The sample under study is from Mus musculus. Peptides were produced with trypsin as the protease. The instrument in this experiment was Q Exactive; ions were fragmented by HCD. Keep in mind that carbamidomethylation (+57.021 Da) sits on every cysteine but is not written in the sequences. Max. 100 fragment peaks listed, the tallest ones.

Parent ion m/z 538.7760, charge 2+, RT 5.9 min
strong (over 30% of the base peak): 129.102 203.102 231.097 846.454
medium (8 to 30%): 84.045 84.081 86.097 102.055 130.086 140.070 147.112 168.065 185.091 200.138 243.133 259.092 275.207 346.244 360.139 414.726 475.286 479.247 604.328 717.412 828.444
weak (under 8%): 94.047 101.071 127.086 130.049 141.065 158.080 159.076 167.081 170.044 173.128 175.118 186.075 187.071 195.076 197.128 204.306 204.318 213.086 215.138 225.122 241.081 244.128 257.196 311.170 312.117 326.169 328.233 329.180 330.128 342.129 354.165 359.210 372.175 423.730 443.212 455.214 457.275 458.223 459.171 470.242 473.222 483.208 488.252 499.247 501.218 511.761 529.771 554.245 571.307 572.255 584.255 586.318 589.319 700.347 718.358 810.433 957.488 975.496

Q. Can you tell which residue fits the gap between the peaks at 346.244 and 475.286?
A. The gap amounts to 129.042; the matching residue is glutamate (E) at residue mass 129.043.

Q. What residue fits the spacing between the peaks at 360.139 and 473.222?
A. The gap amounts to 113.083; the matching residue is leucine or isoleucine (L/I) at residue mass 113.084.

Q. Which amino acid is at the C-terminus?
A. K (lysine).

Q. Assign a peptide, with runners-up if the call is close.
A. TEELEEAKK
Probability correct: 99%

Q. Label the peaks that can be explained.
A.
147.112 → y1
275.207 → y2
346.244 → y3
475.286 → y4
604.328 → y5
717.412 → y6
359.210 → y6 2+
846.454 → y7
423.730 → y7 2+
975.496 → y8
488.252 → y8 2+
231.097 → b2
360.139 → b3
473.222 → b4
129.102 → y1-H2O
130.086 → y1-NH3
257.196 → y2-H2O
328.233 → y3-H2O
457.275 → y4-H2O
586.318 → y5-H2O
828.444 → y7-H2O
414.726 → y7-H2O 2+
957.488 → y8-H2O
479.247 → y8-H2O 2+
213.086 → b2-H2O
342.129 → b3-H2O
455.214 → b4-H2O
584.255 → b5-H2O
203.102 → a2
529.771 → precursor-H2O 2+
200.138 → int. AK
215.138 → int. EL-CO
225.122 → int. EL-H2O
241.081 → int. EE-H2O
243.133 → int. EL
259.092 → int. EE
311.170 → int. EAK-H2O
312.117 → int. EEA-H2O
329.180 → int. EAK
330.128 → int. EEA
354.165 → int. EEL-H2O
372.175 → int. EEL
443.212 → int. LEEA
458.223 → int. EEAK
501.218 → int. EELE
84.045 → imm(E-H2O)
84.081 → imm(K-NH3)
86.097 → imm(L/I)
102.055 → imm(E)

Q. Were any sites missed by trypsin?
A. Cleavage was missed after K8, for a total of 1.

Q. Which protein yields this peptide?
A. Myosin-2 (Myh2, G3UW82), residues 1390 to 1398; number of other genes with the same peptide: 8.

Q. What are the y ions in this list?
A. y1, y2, y3, y4, y5, y6, y7 and y8.

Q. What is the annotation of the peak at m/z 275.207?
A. m/z 275.207 is identified as y2, representing the last 2 residues (KK), charge 1+.